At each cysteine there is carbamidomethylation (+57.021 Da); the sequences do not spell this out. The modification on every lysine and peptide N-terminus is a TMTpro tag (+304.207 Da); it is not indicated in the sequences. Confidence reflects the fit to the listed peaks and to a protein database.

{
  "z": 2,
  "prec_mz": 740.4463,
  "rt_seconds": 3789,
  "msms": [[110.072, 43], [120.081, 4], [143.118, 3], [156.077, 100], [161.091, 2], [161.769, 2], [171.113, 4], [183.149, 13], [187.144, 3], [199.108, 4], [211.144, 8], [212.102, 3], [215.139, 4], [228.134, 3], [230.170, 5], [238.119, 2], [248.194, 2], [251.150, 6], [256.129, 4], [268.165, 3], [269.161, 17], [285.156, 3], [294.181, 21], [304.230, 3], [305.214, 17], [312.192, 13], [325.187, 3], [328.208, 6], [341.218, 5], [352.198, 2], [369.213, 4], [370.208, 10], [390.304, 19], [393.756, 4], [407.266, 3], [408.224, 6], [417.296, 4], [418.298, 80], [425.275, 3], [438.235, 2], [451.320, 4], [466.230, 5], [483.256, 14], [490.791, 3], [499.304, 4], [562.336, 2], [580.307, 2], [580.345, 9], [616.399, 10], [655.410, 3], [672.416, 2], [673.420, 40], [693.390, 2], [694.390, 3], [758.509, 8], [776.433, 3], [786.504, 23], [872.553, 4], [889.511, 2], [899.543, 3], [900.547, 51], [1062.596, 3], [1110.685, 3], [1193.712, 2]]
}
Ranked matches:
1. LPTGINPLTLH (0.99)
Mods: only the fixed ones
Elemental formula: C62[13C]7H115N15[15N]2O18
Backbone bonds with an ion: 8 of 10
Organism: Homo sapiens
Observed mass: 1478.878 Da
Termini: one end was not made by the enzyme
Residues the ladder does not order: P2-T3, P7-L8
Identified fragments: 110.072 = immonium H, 143.118 = int(GI-CO), 156.077 = y1, 171.113 = int(GI), 183.149 = int(PL-CO), 187.144 = int(LT-CO), 199.108 = int(PT), 211.144 = int(PL), 212.102 = int(NP), 215.139 = int(LT), 228.134 = int(IN), 238.119 = int(PTG-H2O), 251.150 = y2-H2O, 256.129 = int(PTG), 269.161 = y2, 285.156 = int(GIN), 294.181 = int(PLT-H2O), 305.214 = tag ion, 312.192 = int(PLT), 325.187 = int(INP), 352.198 = y3-H2O, 369.213 = int(PTGI), 370.208 = y3, 390.304 = a1, 418.298 = b1, 425.275 = int(PLTL), 483.256 = int(PTGIN), 562.336 = y5-H2O, 580.307 = int(PTGINP), 580.345 = y5, 616.399 = b3, 655.410 = b4-H2O, 673.420 = b4, 694.390 = y6, 758.509 = a5, 786.504 = b5, 872.553 = a6, 900.547 = b6, 1062.596 = y10, 1110.685 = b8, 1193.712 = b9-H2O

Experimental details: The material is from Homo sapiens. Time-resolved IMPRINTS-CETSA (thermal shift proteomics) study of PC3 prostate cancer cells treated with 1 mM gemfibrozil, to find proteins whose thermal stability changes over time after treatment. DMSO control and four treatment times (30 min, 2 h, 6 h, 12 h) in three biological replicates were TMT16-multiplexed per heating temperature and fractionated before LC-MS. Conditions of this sample: strain: PC3; fraction: 17. enzyme=trypsin. Tandem mass spectra were obtained on Q Exactive by means of HCD fragmentation.